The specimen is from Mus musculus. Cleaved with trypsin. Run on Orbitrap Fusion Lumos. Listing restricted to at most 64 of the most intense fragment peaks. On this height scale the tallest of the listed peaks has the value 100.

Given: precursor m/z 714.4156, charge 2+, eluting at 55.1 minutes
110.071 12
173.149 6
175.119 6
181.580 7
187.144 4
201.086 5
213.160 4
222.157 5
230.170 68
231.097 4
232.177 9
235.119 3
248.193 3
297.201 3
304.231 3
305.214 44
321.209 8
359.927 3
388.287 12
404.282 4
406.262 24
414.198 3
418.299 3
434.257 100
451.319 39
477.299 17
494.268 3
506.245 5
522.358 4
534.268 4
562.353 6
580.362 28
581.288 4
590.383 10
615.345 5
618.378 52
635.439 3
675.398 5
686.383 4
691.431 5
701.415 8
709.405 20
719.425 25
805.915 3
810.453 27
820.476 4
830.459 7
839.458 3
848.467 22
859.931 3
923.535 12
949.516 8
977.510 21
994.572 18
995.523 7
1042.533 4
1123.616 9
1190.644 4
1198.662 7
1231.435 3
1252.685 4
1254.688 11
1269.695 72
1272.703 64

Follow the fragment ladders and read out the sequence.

Converting the precursor at m/z 714.4156 (2+) to neutral mass gives 1426.817 Da.

y series (read from the C-terminus; start 19.018, water plus a proton):
y1 451.319: +432.301 = K(+304.21)
y2 580.362: +129.043 = E
y3 709.405: +129.043 = E
y4 810.453: +101.048 = T
y5 923.535: +113.082 = L/I
y6 994.572: +71.037 = A
Step from the last y ion to MH+: 433.25 = E with the terminal +304.21

Reading from the N-terminal end, the b series starts at a proton (1.007):
b1 434.257: +433.250 = E with the terminal +304.21
b3 618.378: +184.121 = perhaps A + L/I (order unknown)
b4 719.425: +101.047 = T
b5 848.467: +129.042 = E
b6 977.510: +129.043 = E
Gap from the last b ion to MH+ - H2O: 432.30 = K(+304.21)

Calculated mass 1426.816 Da; matched peptide (tmtpro)-EALTEEK(tmtpro). The ladders do not distinguish L from I.

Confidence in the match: almost certain, 99%
Fragment matches: 434.257 = b1+, 618.378 = b3+, 305.214 = intact tag, 451.319 = y1+, 580.362 = y2+, 810.453 = y4+, 719.425 = b4+, 406.262 = a1+, 848.467 = b5+, 977.510 = b6+, 709.405 = y3+, 994.572 = y6+, 477.299 = a2+, 923.535 = y5+, 590.383 = a3+, 701.415 = b4-H2O+, 949.516 = a6+, 830.459 = b5-H2O+, 562.353 = y2-H2O+, 691.431 = a4+, 231.097 = int(TE), 820.476 = a5+